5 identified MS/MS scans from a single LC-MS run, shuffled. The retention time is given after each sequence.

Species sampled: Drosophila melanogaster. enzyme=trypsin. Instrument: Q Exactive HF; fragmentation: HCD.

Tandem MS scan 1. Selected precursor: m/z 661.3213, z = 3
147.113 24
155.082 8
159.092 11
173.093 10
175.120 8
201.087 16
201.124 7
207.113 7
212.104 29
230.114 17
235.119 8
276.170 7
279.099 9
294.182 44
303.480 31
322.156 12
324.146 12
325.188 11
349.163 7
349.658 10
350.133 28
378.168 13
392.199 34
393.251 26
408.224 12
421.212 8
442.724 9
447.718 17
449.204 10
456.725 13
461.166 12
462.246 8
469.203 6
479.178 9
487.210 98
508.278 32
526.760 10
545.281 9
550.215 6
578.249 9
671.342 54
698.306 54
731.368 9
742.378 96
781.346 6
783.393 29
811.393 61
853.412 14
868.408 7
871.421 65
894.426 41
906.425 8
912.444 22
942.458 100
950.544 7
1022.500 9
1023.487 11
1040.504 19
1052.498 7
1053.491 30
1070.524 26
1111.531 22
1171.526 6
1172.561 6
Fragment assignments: y_1+ = 147.113 | W immonium = 159.092 | int(AE-CO) = 173.093 | int(AE) = 201.087 | int(PN) = 212.104 | int(TQ) = 230.114 | int(HP) = 235.119 | y_2-H2O+ = 276.170 | int(YD) = 279.099 | y_2+ = 294.182 | a_2+ = 322.156 | int(WH) = 324.146 | int(PNI) = 325.188 | int(HPN) = 349.163 | b_5++ = 349.658 | int(AYD) = 350.133 | int(YDV) = 378.168 | y_3+ = 393.251 | b_7-H2O++ = 447.718 | int(AYDV) = 449.204 | b_7++ = 456.725 | int(HPNI) = 462.246 | b_3-H2O+ = 469.203 | int(EAYD) = 479.178 | b_3+ = 487.210 | y_4+ = 508.278 | y_9-H2O++ = 526.760 | y_5+ = 671.342 | b_5+ = 698.306 | y_6+ = 742.378 | a_6+ = 783.393 | b_6+ = 811.393 | y_7-H2O+ = 853.412 | y_7+ = 871.421 | b_7-H2O+ = 894.426 | b_7+ = 912.444 | y_8+ = 942.458 | b_8+ = 1040.504 | y_9-H2O+ = 1052.498 | y_9-NH3+ = 1053.491 | y_9+ = 1070.524 | b_9+ = 1111.531
Putative peptide: YWHPNITQAEAYDVFK
Match probability: 0.99
Eluted at 54.5 min

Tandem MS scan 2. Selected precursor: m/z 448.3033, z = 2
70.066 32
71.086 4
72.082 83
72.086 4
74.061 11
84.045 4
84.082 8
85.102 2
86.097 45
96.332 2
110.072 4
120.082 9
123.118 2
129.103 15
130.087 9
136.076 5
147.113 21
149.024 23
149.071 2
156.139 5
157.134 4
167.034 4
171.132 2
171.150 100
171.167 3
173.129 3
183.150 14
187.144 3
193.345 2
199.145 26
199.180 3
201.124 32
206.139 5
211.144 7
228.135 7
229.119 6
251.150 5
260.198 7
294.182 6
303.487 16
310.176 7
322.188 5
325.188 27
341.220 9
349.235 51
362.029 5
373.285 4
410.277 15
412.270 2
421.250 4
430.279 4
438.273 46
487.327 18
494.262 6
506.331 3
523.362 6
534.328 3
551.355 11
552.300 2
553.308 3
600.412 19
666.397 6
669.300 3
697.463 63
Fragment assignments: P immonium = 70.066 | V immonium = 72.082 | K-NH3 immonium = 84.082 | L/I immonium = 86.097 | y_1-H2O+ = 129.103 | y_1-NH3+ = 130.087 | y_1+ = 147.113 | a_2+ = 171.150 | int(PL-CO) = 183.150 | b_2+ = 199.145 | int(PL) = 211.144 | int(LN) = 228.135 | y_2+ = 260.198 | int(PLN) = 325.188 | int(LNL) = 341.220 | y_6++ = 349.235 | y_3+ = 373.285 | int(PLNL) = 438.273 | y_4+ = 487.327 | int(PLNLI) = 551.355 | y_5+ = 600.412 | y_6+ = 697.463
Putative peptide: VVPLNLIK
Match probability: 0.99
Eluted at 47.9 min

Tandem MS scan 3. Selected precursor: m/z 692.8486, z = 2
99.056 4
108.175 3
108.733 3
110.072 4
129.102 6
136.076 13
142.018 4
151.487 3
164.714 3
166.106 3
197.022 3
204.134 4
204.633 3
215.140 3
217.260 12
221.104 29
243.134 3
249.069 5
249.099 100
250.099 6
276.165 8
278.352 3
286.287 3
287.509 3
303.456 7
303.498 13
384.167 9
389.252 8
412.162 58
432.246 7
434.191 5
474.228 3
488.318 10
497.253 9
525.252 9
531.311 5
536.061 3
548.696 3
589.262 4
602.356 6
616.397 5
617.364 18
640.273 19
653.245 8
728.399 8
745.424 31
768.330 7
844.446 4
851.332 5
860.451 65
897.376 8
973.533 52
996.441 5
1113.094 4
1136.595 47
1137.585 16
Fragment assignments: H immonium = 110.072 | Y immonium = 136.076 | int(LT) = 215.140 | a_2+ = 221.104 | b_2+ = 249.099 | y_2+ = 276.165 | a_3+ = 384.167 | y_3+ = 389.252 | b_3+ = 412.162 | y_4+ = 488.318 | a_4+ = 497.253 | b_4+ = 525.252 | y_5+ = 617.364 | b_5+ = 640.273 | y_6-NH3+ = 728.399 | y_6+ = 745.424 | b_6+ = 768.330 | y_7+ = 860.451 | b_7+ = 897.376 | y_8+ = 973.533 | b_8+ = 996.441 | y_9+ = 1136.595
Putative peptide: [-17.0265]-QHYLDQEVLTR
Match probability: 0.99
Eluted at 45.2 min

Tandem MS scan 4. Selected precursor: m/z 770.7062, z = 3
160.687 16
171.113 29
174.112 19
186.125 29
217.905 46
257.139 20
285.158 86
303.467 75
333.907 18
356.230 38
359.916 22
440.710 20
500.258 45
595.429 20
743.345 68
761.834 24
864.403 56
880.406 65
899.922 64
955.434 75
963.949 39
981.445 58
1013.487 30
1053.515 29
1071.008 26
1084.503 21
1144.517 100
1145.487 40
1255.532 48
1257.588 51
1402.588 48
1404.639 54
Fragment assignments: b_2+ = 171.113 | b_3+ = 285.158 | y_7++ = 440.710 | y_4+ = 500.258 | y_6+ = 743.345 | y_14++ = 864.403 | y_7+ = 880.406 | y_15++ = 899.922 | y_16-NH3++ = 955.434 | y_16++ = 963.949 | y_8+ = 981.445 | y_17++ = 1013.487 | b_10+ = 1053.515 | y_9+ = 1144.517 | y_10+ = 1257.588
Putative peptide: VANVQAGHEFIYTHQDTHSR
Match probability: 0.99
Eluted at 31.4 min

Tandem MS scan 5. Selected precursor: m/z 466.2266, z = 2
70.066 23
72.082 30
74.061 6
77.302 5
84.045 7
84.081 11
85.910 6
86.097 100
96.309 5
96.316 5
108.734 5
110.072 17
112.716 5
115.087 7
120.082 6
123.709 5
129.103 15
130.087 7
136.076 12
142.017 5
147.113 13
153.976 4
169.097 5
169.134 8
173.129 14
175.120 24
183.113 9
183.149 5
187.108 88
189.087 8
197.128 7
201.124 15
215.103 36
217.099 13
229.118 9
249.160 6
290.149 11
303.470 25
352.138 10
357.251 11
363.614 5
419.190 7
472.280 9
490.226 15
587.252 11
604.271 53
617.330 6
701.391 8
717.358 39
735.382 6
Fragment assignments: V immonium = 72.082 | E-H2O immonium = 84.045 | L/I immonium = 86.097 | y_1+ = 175.120 | a_2+ = 187.108 | b_2+ = 215.103 | y_2+ = 290.149 | y_3+ = 419.190 | y_4+ = 490.226 | y_5-NH3+ = 587.252 | y_5+ = 604.271 | y_6+ = 717.358
Putative peptide: DVLNAEDR
Match probability: 0.99
Eluted at 30.1 min